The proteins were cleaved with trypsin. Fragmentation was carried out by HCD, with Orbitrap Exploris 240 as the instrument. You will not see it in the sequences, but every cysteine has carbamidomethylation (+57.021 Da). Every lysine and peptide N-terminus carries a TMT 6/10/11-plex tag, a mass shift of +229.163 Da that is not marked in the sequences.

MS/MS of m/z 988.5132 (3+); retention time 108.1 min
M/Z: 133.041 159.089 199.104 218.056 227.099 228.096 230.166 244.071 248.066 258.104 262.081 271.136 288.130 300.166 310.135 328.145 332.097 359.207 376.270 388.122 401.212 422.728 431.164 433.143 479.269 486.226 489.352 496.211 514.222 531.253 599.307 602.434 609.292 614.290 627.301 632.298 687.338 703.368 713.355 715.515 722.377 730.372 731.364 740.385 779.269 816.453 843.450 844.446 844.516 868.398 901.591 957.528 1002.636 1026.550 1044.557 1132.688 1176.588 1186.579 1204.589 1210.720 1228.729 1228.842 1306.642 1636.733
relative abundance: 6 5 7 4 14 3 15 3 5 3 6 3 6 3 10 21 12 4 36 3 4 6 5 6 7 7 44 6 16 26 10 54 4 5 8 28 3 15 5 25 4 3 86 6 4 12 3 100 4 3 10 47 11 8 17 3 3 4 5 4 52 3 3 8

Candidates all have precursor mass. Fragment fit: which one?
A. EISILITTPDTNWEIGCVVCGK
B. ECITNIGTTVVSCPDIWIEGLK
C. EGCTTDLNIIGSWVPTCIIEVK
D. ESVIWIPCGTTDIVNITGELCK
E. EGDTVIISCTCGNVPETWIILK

(E)
The matched b and y ions number 2 for A, 3 for B, 2 for C, 2 for D and 16 for E.

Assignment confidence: 0.99
Fragment ions: b6 (844.446); b5 (731.364); y3 (602.434); y8 (1228.729); b7 (957.528); y2 (489.352); y1 (376.270); b4 (632.298); b3 (531.253); y4 (715.515); int. PET (328.145); b8 (1044.557); int. PETW (514.222); cleaved tag (230.166); a5 (703.368); int. PE (227.099); a6 (816.453); int. CGN (332.097); y6 (1002.636); y5 (901.591); int. PET-H2O (310.135); b8-H2O (1026.550); int. PETWI (627.301); b13 (1636.733); int. PE-CO (199.104); immonium C(cam) (133.041); int. TCGN (433.143); int. CT (262.081); int. TW (288.130); int. PETWII (740.385); immonium W (159.089); b9 (1204.589); int. CGNV (431.164); int. SC (248.066); b5-H2O (713.355); b4-H2O (614.290); b9-H2O (1186.579); b1 (359.207); int. CG (218.056); y8-H2O (1210.720); int. TWI (401.212); a9 (1176.588); int. GNV (271.136); int. CT-H2O (244.071); int. WI (300.166)